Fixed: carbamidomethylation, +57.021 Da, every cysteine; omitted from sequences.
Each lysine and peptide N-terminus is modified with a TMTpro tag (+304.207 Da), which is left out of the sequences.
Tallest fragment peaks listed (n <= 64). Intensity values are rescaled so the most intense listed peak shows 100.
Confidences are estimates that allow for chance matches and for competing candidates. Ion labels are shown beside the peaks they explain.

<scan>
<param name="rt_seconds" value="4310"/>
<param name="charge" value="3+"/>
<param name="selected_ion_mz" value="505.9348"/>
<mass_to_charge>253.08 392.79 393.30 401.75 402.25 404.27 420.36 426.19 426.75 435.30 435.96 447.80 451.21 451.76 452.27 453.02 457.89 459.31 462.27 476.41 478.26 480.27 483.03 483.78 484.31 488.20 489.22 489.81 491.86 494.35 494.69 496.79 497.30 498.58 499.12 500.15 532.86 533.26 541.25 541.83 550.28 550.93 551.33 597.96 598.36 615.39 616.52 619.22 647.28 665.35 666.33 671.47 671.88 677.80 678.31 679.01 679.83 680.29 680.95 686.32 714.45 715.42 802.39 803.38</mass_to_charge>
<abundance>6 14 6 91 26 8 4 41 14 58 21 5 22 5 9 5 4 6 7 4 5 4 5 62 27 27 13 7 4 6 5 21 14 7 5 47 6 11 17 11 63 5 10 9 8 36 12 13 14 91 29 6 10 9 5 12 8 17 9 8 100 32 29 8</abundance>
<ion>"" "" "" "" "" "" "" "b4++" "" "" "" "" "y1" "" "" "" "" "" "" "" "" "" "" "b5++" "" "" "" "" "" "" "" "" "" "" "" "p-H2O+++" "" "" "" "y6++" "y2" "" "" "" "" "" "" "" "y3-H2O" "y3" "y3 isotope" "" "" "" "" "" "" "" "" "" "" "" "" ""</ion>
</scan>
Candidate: EQECDVK
Est. probability: 0.90
Calculated mass: 1514.7896 Da
Precursor error: -4.6 ppm
Share of listed intensity explained: 32%
Protein match: Arginase-1 (ARG1, P05089)
Protein's organism: Homo sapiens
Measured neutral mass: 1514.783 Da

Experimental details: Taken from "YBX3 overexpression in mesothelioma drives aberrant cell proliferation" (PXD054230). The sample was sourced from Homo sapiens. Conditions of this sample: material: cultured cells; mixed conditions: mesothelioma patient-derived cell lines 7T, 8T, 13T and healthy primary control cells. Cleaved with trypsin. MS/MS on Orbitrap Fusion Lumos, fragmentation by CID. Expect fragment mass errors of up to 0.5 m/z.